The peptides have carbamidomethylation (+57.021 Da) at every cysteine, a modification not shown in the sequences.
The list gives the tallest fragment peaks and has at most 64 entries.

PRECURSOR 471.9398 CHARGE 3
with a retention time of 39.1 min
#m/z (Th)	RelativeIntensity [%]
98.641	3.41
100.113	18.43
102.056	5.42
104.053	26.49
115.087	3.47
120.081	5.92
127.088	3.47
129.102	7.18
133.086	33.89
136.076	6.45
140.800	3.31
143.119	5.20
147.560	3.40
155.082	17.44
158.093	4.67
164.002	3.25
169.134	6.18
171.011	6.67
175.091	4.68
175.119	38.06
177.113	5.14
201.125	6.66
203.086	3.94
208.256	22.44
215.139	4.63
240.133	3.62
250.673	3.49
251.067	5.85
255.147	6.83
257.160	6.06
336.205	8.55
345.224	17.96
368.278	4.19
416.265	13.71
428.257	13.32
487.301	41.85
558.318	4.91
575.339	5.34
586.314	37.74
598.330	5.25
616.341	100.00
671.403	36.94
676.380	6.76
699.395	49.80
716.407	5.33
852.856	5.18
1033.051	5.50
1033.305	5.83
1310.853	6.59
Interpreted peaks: y1 +R at 175.119; y3 +AV at 345.224; y4 +A at 416.265; y5 +A at 487.301; y6 +E at 616.341; y12^3+ at 428.257; b2 +MA at 203.086; b5 +IRN at 586.314; b6 +I at 699.395; y1-17 at 158.093; y2-17 at 257.160; y6-18 at 598.330; a2 at 175.091; a5 at 558.318; a6 at 671.403; Imm-E at 102.056; Imm-M at 104.053
Proposed peptide: MAIRNIVEAAAVR (near certain)
Mods: none
Elemental formula: C60H108N20O17S
Intensity explained: 63%
Cleavages seen: 9 of 12
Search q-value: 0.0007
Order not fixed by the main ion series: I3-N5, A11-V12

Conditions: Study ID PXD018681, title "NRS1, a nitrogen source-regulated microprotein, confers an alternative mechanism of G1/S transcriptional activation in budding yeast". Organism: Saccharomyces cerevisiae. The sample: strain: S288C (BY4741); material: cells; extract: anti-MYC immunoprecipitate. Proteolysis was carried out with trypsin. Recorded on Q Exactive HF.